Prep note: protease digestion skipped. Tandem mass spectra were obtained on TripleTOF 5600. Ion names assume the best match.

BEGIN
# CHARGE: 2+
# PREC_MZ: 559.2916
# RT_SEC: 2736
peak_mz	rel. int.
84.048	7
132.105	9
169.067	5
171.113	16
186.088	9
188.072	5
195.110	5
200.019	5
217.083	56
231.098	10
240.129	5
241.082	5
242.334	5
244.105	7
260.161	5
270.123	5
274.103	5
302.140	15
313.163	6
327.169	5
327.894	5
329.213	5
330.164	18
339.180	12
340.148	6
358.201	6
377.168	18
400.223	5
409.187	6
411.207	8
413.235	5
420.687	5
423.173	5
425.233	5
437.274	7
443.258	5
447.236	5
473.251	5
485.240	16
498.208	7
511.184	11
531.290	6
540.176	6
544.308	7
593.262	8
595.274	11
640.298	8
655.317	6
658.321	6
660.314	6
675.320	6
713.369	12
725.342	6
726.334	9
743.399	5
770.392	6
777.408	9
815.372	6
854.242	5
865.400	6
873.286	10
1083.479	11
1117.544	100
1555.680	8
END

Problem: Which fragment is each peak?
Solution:
217.083,b2
260.161,y2
330.164,b3
425.233,b4-H2O
443.258,b4
544.308,b5
655.317,b6-H2O
675.320,y6
770.392,y7-H2O

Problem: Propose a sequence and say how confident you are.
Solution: SEILTEANQL 0.98

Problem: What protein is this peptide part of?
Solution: Rap guanine nucleotide exchange factor 6 (RAPGEF6, Q8TEU7), residues 916 to 925.

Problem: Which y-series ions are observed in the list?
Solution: y2 and y6.